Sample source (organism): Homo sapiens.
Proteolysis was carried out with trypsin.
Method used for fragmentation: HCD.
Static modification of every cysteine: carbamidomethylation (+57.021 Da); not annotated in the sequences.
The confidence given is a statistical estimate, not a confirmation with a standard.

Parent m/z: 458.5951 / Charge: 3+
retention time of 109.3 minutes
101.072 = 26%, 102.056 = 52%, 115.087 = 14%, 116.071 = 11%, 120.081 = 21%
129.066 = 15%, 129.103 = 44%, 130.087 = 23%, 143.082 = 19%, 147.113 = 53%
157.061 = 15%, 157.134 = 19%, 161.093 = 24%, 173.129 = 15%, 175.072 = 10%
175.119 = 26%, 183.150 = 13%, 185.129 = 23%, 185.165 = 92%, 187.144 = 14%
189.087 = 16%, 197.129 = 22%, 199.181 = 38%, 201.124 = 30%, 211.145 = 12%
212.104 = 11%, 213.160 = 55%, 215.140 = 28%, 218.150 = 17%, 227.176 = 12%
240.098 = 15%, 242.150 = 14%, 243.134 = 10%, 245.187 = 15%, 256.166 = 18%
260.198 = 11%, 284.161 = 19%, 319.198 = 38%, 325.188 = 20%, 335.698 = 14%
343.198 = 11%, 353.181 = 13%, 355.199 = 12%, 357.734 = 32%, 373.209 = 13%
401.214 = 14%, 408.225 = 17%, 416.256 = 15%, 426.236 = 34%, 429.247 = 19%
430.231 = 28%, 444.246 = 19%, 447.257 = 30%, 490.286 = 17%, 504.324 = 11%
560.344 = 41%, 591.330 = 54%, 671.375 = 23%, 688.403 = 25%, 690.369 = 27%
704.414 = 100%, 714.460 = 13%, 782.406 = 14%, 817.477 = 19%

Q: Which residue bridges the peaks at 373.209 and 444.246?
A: Taking the difference yields 71.037, in agreement with alanine (A), residue mass 71.037.

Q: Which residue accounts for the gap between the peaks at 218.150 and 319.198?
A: The interval measures 101.048 and matches threonine (T), residue mass 101.048.

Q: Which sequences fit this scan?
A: TSLAALEQIQTAK
Est. probability: 99%

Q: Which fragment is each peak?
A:
| m/z | ion |
|---|---|
| 101.072 | imm Q |
| 102.056 | imm E |
| 129.103 | y1-H2O |
| 130.087 | y1-NH3 |
| 147.113 | y1 |
| 161.093 | a2 |
| 189.087 | b2 |
| 201.124 | y2-NH3 |
| 218.150 | y2 |
| 256.166 | internal LAA |
| 284.161 | b3-H2O |
| 319.198 | y3 |
| 325.188 | internal IQT-H2O |
| 335.698 | y6-H2O^2+ |
| 343.198 | internal IQT |
| 355.199 | b4-H2O |
| 373.209 | b4 |
| 426.236 | b5-H2O |
| 429.247 | y4-H2O |
| 430.231 | y4-NH3 |
| 444.246 | b5 |
| 447.257 | y4 |
| 560.344 | y5 |
| 671.375 | y6-NH3 |
| 688.403 | y6 |

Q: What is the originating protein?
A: GRIP1-associated protein 1 (GRIPAP1, Q4V328), residues 340 to 352.

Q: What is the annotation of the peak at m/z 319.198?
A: The peak at m/z 319.198 comes from y3, that is, the last 3 residues (TAK), charge 1+.

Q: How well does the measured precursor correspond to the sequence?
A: The computed m/z is 458.5927; the error is therefore +5.3 ppm.

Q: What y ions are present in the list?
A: y1, y2, y3, y4, y5 and y6.